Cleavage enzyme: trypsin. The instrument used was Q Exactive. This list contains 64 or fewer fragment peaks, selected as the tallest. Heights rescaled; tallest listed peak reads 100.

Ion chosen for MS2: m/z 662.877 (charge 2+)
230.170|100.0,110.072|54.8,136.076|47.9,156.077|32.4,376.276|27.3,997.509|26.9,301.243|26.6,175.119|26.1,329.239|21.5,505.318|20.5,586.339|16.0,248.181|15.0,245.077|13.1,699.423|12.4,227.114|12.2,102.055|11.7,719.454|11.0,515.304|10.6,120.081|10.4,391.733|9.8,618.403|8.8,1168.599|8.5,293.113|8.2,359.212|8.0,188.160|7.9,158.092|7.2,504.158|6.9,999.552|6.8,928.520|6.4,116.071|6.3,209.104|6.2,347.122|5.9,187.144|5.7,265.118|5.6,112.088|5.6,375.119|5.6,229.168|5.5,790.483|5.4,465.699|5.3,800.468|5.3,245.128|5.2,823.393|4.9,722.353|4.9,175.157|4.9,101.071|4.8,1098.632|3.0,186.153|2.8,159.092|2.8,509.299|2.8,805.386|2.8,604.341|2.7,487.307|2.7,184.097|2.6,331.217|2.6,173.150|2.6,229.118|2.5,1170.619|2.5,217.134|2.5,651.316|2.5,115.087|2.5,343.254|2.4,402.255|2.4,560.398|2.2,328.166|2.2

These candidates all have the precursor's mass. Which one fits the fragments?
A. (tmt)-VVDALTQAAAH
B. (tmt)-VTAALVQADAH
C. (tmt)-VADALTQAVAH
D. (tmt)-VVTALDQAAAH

Choice C ((tmt)-VADALTQAVAH). b and y ions with a match: 4 for A, 4 for B, 10 for C and 4 for D.

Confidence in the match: 99%
Marked peaks: 101.071 (immonium Q) | 110.072 (immonium H) | 156.077 (y1) | 209.104 (y2-H2O) | 227.114 (y2) | 230.170 (cleaved tag) | 301.243 (a1) | 329.239 (b1) | 487.307 (a3) | 515.304 (b3) | 586.339 (b4) | 699.423 (b5) | 800.468 (b6) | 928.520 (b7) | 999.552 (b8) | 1098.632 (b9)